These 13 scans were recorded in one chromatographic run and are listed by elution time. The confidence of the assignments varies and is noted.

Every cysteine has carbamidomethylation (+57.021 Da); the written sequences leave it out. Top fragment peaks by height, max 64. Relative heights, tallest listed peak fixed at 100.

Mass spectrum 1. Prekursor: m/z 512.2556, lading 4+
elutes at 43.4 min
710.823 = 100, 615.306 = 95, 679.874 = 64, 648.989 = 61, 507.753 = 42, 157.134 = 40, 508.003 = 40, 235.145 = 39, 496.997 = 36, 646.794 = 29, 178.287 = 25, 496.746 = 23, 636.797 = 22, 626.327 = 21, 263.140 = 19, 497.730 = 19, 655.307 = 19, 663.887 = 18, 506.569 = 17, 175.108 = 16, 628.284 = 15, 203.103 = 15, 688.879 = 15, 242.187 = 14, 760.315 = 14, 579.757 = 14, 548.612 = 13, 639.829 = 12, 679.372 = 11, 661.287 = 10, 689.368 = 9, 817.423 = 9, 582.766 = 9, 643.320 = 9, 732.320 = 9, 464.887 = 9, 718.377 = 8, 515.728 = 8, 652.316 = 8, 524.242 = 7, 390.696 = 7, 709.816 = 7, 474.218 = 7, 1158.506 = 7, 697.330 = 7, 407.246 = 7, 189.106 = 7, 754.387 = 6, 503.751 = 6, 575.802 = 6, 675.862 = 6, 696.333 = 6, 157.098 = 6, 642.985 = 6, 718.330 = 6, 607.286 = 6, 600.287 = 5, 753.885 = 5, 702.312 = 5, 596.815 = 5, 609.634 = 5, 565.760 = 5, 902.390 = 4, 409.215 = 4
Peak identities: 817.423 is y7, 409.215 is y7 2+, 639.829 is y11 2+, 689.368 is y12 2+, 753.885 is y13 2+, 548.612 is y14 3+, 648.989 is y17 3+, 203.103 is b2, 565.760 is b10 2+, 718.330 is b13-H2O 2+, 175.108 is a2, 507.753 is precursor-H2O 4+, 508.003 is precursor-NH3 4+, 754.387 is y13 2+ iso1
Peptide candidates:
1. TTGE[+14.0157]HEVSFQVHSEVFAK | long shot
2. TTGEHE[+14.0157]VSFQVHSEVFAK | long shot
Positional isomers that this scan does not fully resolve.
Neutral mass: 2044.993 Da

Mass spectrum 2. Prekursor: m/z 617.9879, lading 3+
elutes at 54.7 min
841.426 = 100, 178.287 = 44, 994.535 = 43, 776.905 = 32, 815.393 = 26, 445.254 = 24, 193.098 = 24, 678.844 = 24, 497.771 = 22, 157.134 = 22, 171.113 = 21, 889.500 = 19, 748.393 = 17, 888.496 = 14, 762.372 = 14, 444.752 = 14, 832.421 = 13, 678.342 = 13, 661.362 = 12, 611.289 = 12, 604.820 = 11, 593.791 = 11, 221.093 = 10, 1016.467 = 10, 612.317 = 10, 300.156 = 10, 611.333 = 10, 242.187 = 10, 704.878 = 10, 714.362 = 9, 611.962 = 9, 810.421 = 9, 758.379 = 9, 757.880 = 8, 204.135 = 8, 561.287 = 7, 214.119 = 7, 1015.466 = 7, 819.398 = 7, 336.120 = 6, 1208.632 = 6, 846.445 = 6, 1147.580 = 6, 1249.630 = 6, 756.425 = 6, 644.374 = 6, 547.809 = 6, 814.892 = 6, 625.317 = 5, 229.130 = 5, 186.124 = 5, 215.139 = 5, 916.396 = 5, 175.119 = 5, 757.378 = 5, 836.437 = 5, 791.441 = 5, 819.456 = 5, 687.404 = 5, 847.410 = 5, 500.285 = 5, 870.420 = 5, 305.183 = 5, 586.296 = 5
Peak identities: 204.135 is y2, 994.535 is y9, 497.771 is y9 2+, 1208.632 is y11, 604.820 is y11 2+, 661.362 is y12 2+, 704.878 is y13 2+, 748.393 is y14 2+, 776.905 is y15 2+, 841.426 is y16 2+, 561.287 is y16 3+, 171.113 is b2, 300.156 is b3, 186.124 is y2-H2O, 832.421 is y16-H2O 2+, 612.317 is precursor-NH3 3+
Peptide candidates:
1. GIEGSSLDVPE[+14.0157]NIVHSGK | long shot
Neutral mass: 1850.942 Da

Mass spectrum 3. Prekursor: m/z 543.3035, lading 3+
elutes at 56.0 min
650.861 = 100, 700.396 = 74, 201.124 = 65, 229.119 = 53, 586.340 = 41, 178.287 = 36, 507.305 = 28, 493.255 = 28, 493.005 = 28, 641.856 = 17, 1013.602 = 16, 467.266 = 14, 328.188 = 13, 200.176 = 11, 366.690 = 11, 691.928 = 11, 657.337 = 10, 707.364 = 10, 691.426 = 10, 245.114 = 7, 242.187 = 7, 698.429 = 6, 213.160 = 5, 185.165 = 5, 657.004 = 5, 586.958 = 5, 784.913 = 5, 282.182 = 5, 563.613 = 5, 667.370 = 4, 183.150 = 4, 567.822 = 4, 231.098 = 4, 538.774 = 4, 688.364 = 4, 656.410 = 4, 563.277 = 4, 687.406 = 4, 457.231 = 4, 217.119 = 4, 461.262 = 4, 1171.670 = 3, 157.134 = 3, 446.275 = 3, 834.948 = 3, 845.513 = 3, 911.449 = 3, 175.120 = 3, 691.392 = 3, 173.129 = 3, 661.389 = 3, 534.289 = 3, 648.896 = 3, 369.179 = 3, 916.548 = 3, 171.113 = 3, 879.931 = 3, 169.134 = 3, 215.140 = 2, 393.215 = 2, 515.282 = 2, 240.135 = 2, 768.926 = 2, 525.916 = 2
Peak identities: 661.389 is y6, 845.513 is y8, 916.548 is y9, 1013.602 is y10, 507.305 is y10 2+, 1171.670 is y12, 586.340 is y12 2+, 650.861 is y13 2+, 700.396 is y14 2+, 467.266 is y14 3+, 229.119 is b2, 328.188 is b3, 457.231 is b4, 217.119 is y2-NH3, 515.282 is y5-H2O, 641.856 is y13-H2O 2+, 691.392 is y14-H2O 2+, 201.124 is a2, 185.165 is internal LV-CO, 213.160 is internal LV, 240.135 is internal APA, 242.187 is internal LK
Peptide candidates:
1. DLVESAPAALKE[+14.0157]GVSK | toss-up
Neutral mass: 1626.889 Da

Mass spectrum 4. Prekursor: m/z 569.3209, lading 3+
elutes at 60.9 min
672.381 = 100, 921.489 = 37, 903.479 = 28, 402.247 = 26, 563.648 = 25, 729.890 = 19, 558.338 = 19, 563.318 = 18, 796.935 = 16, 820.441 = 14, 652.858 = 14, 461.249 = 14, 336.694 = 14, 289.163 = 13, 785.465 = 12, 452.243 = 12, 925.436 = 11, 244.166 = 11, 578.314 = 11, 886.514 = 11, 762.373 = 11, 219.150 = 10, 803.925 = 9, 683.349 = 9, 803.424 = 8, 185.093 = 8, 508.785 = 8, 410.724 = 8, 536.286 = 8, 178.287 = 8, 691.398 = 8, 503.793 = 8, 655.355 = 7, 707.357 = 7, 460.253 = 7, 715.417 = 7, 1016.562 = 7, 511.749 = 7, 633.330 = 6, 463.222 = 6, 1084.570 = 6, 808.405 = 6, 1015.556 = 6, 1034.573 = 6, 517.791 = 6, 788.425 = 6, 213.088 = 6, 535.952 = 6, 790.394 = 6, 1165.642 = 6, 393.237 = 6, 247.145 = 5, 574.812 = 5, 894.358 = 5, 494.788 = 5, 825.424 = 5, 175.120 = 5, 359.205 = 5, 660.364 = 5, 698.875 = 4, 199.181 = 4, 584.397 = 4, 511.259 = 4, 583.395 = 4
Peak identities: 175.120 is y1, 289.163 is y2, 402.247 is y3, 558.338 is y4, 672.381 is y5, 336.694 is y5 2+, 785.465 is y6, 393.237 is y6 2+, 886.514 is y7, 1015.556 is y8, 698.875 is y11 2+, 796.935 is y13 2+, 578.314 is b5, 691.398 is b6, 820.441 is b7, 410.724 is b7 2+, 921.489 is b8, 461.249 is b8 2+, 1034.573 is b9, 517.791 is b9 2+, 574.812 is b10 2+, 652.858 is b11 2+, 655.355 is y5-NH3, 788.425 is y13-NH3 2+, 903.479 is b8-H2O, 452.243 is b8-H2O 2+, 1016.562 is b9-H2O, 508.785 is b9-H2O 2+, 563.318 is precursor-H2O 3+, 563.648 is precursor-NH3 3+, 707.357 is internal PVHMIE
Peptide candidates:
1. IPVHMIETINK[+27.9949]LNR | very likely
Molecular formula: C75H128N22O21S
Calculated monoisotopic mass: 1704.9345 Da
Bonds covered: 11 of 13
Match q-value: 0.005
Protein: RNA polymerase sigma factor RpoD (rpoD, P00579)
Taxon: Escherichia coli
Neutral mass: 1704.941 Da

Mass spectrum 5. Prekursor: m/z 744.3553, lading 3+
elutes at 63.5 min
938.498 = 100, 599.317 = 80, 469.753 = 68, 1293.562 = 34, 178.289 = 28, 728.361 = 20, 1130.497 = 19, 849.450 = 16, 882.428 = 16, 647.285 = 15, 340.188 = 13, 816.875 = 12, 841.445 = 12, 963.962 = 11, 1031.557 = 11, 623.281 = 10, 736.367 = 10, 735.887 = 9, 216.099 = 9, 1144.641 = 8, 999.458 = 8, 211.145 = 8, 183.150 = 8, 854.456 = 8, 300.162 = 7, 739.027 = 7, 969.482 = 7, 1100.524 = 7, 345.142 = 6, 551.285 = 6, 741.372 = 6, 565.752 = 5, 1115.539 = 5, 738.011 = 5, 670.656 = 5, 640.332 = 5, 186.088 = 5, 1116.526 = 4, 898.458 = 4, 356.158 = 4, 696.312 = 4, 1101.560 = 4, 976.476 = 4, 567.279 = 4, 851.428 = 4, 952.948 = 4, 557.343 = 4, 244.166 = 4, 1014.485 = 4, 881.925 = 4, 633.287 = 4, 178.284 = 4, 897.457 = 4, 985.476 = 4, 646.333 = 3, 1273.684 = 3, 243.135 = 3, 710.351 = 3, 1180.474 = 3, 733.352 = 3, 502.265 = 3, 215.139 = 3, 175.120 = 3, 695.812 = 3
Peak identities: 244.166 is y2, 502.265 is y5, 599.317 is y6, 300.162 is y6 2+, 728.361 is y7, 841.445 is y8, 938.498 is y9, 469.753 is y9 2+, 1101.560 is y10, 551.285 is y10 2+, 186.088 is b2, 999.458 is b9, 1130.497 is b10, 565.752 is b10 2+, 1293.562 is b11, 647.285 is b11 2+, 695.812 is b12 2+, 816.875 is b14 2+, 710.351 is y7-H2O, 1014.485 is y18-H2O 2+, 183.150 is internal PL-CO, 211.145 is internal PL, 215.139 is internal EI-CO, 243.135 is internal EI, 340.188 is internal PLE, 356.158 is internal PGSN, 696.312 is b12 2+ iso1
Peptide candidates:
1. GQYGHVEIDMYPLEPGSNPK | toss-up
Neutral mass: 2230.044 Da

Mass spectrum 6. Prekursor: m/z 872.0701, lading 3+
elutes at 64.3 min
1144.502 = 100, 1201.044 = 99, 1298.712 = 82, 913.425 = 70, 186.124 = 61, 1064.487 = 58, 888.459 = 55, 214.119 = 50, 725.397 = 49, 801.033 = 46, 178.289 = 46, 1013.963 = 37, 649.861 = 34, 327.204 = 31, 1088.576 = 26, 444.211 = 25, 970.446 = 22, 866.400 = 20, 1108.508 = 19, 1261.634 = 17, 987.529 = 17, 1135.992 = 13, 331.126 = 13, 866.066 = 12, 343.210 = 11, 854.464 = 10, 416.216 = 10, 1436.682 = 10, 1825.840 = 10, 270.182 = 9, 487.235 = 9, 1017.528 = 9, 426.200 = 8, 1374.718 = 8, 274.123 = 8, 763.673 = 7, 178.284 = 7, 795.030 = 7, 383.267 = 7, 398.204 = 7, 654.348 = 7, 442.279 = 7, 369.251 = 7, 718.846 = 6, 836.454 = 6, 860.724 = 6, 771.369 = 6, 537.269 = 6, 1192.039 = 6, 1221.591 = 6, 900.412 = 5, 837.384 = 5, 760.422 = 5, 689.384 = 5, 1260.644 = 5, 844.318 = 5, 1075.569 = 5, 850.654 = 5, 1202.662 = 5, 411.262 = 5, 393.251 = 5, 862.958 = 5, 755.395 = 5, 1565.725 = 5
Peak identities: 537.269 is y4, 771.369 is y6, 900.412 is y7, 1108.508 is y9, 1221.591 is y10, 1436.682 is y12, 718.846 is y12 2+, 1565.725 is y13, 1825.840 is y15, 913.425 is y15 2+, 970.446 is y16 2+, 1013.963 is y17 2+, 1064.487 is y18 2+, 1144.502 is y19 2+, 1201.044 is y20 2+, 801.033 is y20 3+, 214.119 is b2, 327.204 is b3, 487.235 is b4, 1135.992 is y19-NH3 2+, 1192.039 is y20-H2O 2+, 186.124 is a2, 866.066 is precursor-H2O 3+, 866.400 is precursor-NH3 3+, 274.123 is internal LC
Peptide candidates:
1. NVLCTSNPYESQLHAEAYEW[+3.9949]AK | very likely
Molecular formula: C114H168N30O39S
Calculated monoisotopic mass: 2613.1806 Da
Bonds covered: 13 of 21
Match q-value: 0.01
Protein: Sulfite reductase [NADPH] hemoprotein beta-component (cysI, Q8X7U2)
Taxon: Escherichia coli
Neutral mass: 2613.188 Da

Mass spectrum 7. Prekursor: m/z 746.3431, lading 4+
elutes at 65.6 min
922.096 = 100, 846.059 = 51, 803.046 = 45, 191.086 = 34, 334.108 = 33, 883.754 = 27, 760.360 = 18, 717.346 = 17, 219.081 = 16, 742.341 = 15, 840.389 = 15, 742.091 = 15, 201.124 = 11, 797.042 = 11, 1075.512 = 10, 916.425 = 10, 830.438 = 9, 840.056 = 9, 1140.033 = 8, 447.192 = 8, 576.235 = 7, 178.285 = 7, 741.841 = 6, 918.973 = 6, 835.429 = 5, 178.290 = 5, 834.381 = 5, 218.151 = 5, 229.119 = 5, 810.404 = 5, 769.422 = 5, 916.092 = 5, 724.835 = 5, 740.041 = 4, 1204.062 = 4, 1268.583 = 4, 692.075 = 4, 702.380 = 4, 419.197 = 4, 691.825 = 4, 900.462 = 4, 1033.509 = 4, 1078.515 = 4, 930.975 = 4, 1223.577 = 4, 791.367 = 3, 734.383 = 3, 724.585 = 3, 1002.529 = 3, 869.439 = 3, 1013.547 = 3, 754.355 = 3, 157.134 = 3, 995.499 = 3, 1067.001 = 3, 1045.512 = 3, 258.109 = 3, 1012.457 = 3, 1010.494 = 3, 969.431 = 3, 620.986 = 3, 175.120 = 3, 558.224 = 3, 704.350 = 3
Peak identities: 175.120 is y1, 734.383 is y6, 835.429 is y7, 1078.515 is y9, 810.404 is y13 2+, 930.975 is y15 2+, 620.986 is y15 3+, 995.499 is y16 2+, 1075.512 is y17 2+, 717.346 is y17 3+, 1140.033 is y18 2+, 760.360 is y18 3+, 1204.062 is y19 2+, 803.046 is y19 3+, 1268.583 is y20 2+, 846.059 is y20 3+, 883.754 is y21 3+, 922.096 is y22 3+, 691.825 is y22 4+, 724.585 is y23 4+, 219.081 is b2, 334.108 is b3, 447.192 is b4, 576.235 is b5, 1067.001 is y17-NH3 2+, 558.224 is b5-H2O, 191.086 is a2, 419.197 is a4, 741.841 is precursor-H2O 4+, 742.091 is precursor-NH3 4+, 201.124 is internal DL-CO, 229.119 is internal DL, 258.109 is internal EQ, 692.075 is y22 4+ iso1, 724.835 is y23 4+ iso1, 742.341 is precursor-NH3 4+ iso1
Peptide candidates:
1. SMDLEQECEQLRE[+14.0157]ELNETNSETKR | long shot
2. SMDLEQECEQLREE[+14.0157]LNETNSETKR | long shot
3. SMDLEQECEQLR[+14.0157]EELNETNSETKR | long shot
Positional isomers that this scan does not fully resolve.
Protein: DNA-directed RNA polymerase subunit beta' (rpoC, P0A8T8)
Taxon: Escherichia coli
Neutral mass: 2981.343 Da

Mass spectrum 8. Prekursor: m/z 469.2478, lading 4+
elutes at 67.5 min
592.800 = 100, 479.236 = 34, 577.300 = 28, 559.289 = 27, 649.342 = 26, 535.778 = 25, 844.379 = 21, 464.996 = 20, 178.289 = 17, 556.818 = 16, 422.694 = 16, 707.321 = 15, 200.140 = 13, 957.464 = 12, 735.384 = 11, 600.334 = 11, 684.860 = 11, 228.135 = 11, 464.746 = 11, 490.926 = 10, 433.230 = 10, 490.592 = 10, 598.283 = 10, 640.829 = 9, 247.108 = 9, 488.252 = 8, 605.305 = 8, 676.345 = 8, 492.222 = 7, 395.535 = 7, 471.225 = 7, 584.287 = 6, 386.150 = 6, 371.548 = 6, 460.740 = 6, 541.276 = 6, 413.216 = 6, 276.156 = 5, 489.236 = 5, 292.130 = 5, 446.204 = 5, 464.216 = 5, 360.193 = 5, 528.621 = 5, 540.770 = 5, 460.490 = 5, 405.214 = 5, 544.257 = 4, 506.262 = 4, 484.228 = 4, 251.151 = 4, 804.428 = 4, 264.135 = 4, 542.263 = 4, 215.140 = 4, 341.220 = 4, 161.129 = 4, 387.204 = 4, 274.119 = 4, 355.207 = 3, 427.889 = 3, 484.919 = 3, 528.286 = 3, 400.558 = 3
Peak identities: no assignments
Peptide candidates: no reliable match
Neutral mass: 1872.962 Da

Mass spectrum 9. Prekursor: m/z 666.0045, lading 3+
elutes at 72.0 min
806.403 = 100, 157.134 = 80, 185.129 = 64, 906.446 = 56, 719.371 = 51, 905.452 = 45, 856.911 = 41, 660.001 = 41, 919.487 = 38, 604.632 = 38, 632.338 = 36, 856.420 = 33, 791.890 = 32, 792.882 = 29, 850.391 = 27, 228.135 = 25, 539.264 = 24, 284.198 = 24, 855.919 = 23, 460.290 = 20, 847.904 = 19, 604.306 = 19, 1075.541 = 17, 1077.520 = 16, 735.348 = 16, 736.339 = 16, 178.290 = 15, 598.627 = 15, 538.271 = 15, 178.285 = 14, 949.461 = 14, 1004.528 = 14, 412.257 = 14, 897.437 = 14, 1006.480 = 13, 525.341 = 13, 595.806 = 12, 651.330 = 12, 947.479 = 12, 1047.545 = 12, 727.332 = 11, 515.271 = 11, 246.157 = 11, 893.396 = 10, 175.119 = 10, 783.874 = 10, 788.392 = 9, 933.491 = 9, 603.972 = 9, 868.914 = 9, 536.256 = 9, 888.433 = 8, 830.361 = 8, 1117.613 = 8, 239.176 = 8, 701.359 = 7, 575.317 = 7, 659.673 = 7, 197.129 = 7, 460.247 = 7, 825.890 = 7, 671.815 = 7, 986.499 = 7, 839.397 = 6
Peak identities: 175.119 is y1, 246.157 is y2, 460.290 is y4, 575.317 is y5, 632.338 is y6, 719.371 is y7, 806.403 is y8, 919.487 is y9, 460.247 is y9 2+, 1047.545 is y10, 671.815 is y13 2+, 736.339 is y14 2+, 792.882 is y15 2+, 856.911 is y16 2+, 906.446 is y17 2+, 604.632 is y17 3+, 185.129 is b2, 284.198 is b3, 412.257 is b4, 525.341 is b5, 850.391 is b8, 949.461 is b9, 1077.520 is b10, 701.359 is y7-H2O, 788.392 is y8-H2O, 515.271 is y10-H2O 2+, 727.332 is y14-H2O 2+, 783.874 is y15-H2O 2+, 847.904 is y16-H2O 2+, 897.437 is y17-H2O 2+, 157.134 is a2, 660.001 is precursor-H2O 3+, 228.135 is internal VQ
Peptide candidates:
1. AIVQLEDGVQISSGDTLAR with an aluminium ion in place of three protons (+23.958 Da); the site is not settled | very likely
Protein: DNA-directed RNA polymerase subunit beta' (rpoC, P0A8T8)
Taxon: Escherichia coli
Neutral mass: 1994.992 Da

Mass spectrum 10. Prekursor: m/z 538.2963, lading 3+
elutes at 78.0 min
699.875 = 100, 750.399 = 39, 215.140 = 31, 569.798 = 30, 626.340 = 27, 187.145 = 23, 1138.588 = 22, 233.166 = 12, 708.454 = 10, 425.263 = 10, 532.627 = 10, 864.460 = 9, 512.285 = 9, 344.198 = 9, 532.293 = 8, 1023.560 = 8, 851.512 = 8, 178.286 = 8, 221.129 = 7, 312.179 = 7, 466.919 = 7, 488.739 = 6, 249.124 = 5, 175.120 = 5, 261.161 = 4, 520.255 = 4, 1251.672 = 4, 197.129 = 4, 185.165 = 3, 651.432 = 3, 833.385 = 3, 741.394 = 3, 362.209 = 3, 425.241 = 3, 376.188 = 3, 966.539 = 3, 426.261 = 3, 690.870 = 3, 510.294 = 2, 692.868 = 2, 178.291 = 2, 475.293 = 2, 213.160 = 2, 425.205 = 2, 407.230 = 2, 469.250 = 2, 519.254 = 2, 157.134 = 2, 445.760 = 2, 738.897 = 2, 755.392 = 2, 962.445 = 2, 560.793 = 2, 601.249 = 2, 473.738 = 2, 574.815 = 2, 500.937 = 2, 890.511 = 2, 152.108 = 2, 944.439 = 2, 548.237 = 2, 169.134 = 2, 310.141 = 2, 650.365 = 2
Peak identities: 175.120 is y1, 312.179 is y2, 425.263 is y3, 651.432 is y5, 708.454 is y6, 851.512 is y7, 426.261 is y7 2+, 966.539 is y8, 1023.560 is y9, 512.285 is y9 2+, 1138.588 is y10, 569.798 is y10 2+, 1251.672 is y11, 626.340 is y11 2+, 699.875 is y12 2+, 466.919 is y12 3+, 750.399 is y13 2+, 215.140 is b2, 362.209 is b3, 475.293 is b4, 962.445 is b9, 560.793 is y10-H2O 2+, 690.870 is y12-H2O 2+, 741.394 is y13-H2O 2+, 197.129 is b2-H2O, 344.198 is b3-H2O, 944.439 is b9-H2O, 187.145 is a2, 532.293 is precursor-H2O 3+, 221.129 is internal TF-CO, 233.166 is internal FI-CO, 249.124 is internal TF, 261.161 is internal FI, 376.188 is internal FID, 532.627 is precursor-H2O 3+ iso1
Peptide candidates:
1. ITFIDGDE[+14.0157]GILLHR | very likely
Molecular formula: C73H117N19O22
Calculated monoisotopic mass: 1611.8621 Da
Bonds covered: 12 of 13
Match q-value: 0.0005
Protein: Citrate synthase (gltA, P0ABH7)
Taxon: Escherichia coli
Neutral mass: 1611.867 Da

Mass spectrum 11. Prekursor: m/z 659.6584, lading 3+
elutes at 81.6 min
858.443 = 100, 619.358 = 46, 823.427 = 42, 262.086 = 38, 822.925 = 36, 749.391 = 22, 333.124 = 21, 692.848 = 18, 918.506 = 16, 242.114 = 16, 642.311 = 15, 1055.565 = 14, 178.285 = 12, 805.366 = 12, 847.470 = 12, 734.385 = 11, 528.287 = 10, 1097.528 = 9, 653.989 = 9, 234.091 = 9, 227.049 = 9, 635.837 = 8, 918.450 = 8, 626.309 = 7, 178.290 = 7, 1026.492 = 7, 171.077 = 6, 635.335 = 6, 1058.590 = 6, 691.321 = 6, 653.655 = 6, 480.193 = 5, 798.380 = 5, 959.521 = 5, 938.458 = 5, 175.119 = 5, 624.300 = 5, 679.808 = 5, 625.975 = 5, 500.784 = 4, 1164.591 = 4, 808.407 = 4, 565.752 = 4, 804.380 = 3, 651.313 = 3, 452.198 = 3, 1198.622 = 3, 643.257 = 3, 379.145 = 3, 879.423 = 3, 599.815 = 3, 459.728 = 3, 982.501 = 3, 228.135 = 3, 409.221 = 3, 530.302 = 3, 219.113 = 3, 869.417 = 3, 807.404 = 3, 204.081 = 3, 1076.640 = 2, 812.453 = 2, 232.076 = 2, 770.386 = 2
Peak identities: 175.119 is y1, 409.221 is y3, 619.358 is y5, 734.385 is y6, 847.470 is y7, 918.506 is y8, 1055.565 is y9, 528.287 is y9 2+, 1198.622 is y10, 599.815 is y10 2+, 635.335 is y11 2+, 692.848 is y12 2+, 749.391 is y13 2+, 822.925 is y14 2+, 858.443 is y15 2+, 938.458 is y16 2+, 625.975 is y16 3+, 262.086 is b2, 333.124 is b3, 480.193 is b4, 565.752 is b10 2+, 679.808 is b12 2+, 234.091 is a2, 452.198 is a4, 653.655 is precursor-H2O 3+, 204.081 is internal CA-CO, 219.113 is internal AF, 232.076 is internal CA, 379.145 is internal CAF, 626.309 is y16 3+ iso1, 635.837 is y11 2+ iso1, 653.989 is precursor-H2O 3+ iso1, 823.427 is y14 2+ iso1
Peptide candidates:
1. TCAFIDAE[+14.0157]HALDPIYAR | very likely
Molecular formula: C88H133N23O27S
Calculated monoisotopic mass: 1975.9462 Da
Bonds covered: 14 of 16
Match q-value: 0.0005
Protein: Protein RecA (recA, P0A7G8)
Taxon: Escherichia coli
Neutral mass: 1975.953 Da

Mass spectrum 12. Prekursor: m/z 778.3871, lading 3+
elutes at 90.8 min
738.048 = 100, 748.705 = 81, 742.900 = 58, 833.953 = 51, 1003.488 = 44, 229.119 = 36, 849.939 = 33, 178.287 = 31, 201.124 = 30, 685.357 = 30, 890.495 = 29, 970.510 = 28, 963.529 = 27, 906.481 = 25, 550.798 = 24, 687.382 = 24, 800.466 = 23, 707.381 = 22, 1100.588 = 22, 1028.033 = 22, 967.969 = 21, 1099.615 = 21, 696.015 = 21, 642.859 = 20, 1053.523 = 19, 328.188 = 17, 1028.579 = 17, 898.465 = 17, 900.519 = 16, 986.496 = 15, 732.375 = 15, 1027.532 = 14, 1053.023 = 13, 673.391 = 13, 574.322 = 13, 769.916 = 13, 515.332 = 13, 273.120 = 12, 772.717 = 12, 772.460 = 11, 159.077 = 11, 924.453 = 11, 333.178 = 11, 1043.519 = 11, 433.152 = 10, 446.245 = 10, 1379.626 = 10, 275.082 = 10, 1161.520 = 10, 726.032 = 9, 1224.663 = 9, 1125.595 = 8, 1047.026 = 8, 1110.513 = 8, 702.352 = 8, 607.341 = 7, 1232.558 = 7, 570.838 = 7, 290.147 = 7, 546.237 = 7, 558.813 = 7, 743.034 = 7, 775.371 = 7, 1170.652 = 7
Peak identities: 446.245 is y4, 1161.520 is y10, 1232.558 is y11, 1379.626 is y12, 775.371 is y14 2+, 924.453 is y17 2+, 967.969 is y18 2+, 1003.488 is y19 2+, 1053.023 is y20 2+, 702.352 is y20 3+, 229.119 is b2, 328.188 is b3, 201.124 is a2, 772.717 is precursor-NH3 3+, 1053.523 is y20 2+ iso1
Peptide candidates:
1. DLVASGQLGIFAN[+0.9840]GYWGHPAMK | likely
Neutral mass: 2332.139 Da

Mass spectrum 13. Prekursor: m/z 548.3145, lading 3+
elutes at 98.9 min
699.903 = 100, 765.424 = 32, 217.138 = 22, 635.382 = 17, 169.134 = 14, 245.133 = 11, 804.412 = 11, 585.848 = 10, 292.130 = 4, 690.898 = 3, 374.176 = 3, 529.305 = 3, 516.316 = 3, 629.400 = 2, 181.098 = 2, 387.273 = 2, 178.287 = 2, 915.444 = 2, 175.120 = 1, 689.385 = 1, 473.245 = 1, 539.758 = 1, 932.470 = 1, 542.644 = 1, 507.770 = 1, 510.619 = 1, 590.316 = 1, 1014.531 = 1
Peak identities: 175.120 is y1, 387.273 is y3, 516.316 is y4, 629.400 is y5, 529.305 is y8 2+, 585.848 is y9 2+, 635.382 is y10 2+, 699.903 is y11 2+, 765.424 is y12 2+, 510.619 is y12 3+, 245.133 is b2, 374.176 is b3, 473.245 is b4, 1014.531 is b8, 507.770 is b8 2+, 690.898 is y11-H2O 2+, 217.138 is a2
Peptide candidates:
1. LMEVIREE[+14.0157]LELVR | long shot
2. LMEVIRE[+14.0157]ELELVR | long shot
3. LMEVIR[+14.0157]EELELVR | long shot
Positional isomers that this scan does not fully resolve.
Protein: DNA gyrase subunit A (gyrA, P0AES4)
Taxon: Escherichia coli
Neutral mass: 1641.922 Da

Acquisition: Sample source (organism): Escherichia coli. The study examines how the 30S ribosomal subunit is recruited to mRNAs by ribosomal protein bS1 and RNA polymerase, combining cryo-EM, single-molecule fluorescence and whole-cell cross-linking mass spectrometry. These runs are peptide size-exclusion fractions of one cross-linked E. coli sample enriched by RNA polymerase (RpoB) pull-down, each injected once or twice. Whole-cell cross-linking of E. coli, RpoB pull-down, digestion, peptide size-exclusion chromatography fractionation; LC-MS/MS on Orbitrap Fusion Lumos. The sample: fraction: peptide SEC fraction 9. Proteins were subjected to digestion with trypsin. Note that the data were acquired on Orbitrap Fusion Lumos with HCD fragmentation.